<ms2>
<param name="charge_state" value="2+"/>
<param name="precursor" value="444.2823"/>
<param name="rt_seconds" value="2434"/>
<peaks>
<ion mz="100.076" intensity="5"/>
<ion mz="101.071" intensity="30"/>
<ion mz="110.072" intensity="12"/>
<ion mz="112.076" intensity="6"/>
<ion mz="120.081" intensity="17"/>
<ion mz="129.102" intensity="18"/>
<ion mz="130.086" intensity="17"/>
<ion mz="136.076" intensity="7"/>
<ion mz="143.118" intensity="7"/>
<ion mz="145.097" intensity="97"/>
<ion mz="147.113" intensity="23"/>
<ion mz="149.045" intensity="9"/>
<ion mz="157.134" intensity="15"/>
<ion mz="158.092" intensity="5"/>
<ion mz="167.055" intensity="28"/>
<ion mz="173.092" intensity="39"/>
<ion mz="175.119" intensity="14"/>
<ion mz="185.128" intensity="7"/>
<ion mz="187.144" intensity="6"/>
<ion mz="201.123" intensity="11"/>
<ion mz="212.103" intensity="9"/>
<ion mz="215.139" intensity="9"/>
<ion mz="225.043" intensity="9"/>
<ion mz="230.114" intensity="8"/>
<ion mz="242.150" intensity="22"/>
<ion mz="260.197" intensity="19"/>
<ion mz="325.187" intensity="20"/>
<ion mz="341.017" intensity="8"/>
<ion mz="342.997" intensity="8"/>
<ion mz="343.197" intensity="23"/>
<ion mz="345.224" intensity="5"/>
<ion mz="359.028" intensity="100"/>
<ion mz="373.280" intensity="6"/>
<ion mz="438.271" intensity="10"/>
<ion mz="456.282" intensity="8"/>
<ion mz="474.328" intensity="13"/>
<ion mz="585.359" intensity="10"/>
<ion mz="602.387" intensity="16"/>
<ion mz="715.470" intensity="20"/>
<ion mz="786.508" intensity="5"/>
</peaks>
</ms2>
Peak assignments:
ion	m/z
y1	147.113
y2	260.197
y3	373.280
y4	474.328
y5	602.387
y6	715.470
y7	786.508
b2	173.092
y1-H2O	129.102
y1-NH3	130.086
y5-NH3	585.359
a2	145.097
int. IQT-H2O	325.187
int. IQT	343.197
int. IQTI	456.282
imm. Q	101.071
Possible sequences:
* TAIQTILK (99%)
Bond coverage: 7 of 7; From protein: phosphoglucomutase (alpha-D-glucose-1,6-bisphosphate-dependent) (Synpcc7942_0156, Q31RY1)

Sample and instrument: This sample is of Synechococcus elongatus PCC 7942 = FACHB-805 origin. The sample: strain: PCC 7942; material: isolated thylakoid membranes; genotype: wild type; medium: BG11; treatment: growth light (40 µmol photons m-2 s-1); time: 14 days. The digesting enzyme was trypsin. Mass spectrometer: Q Exactive.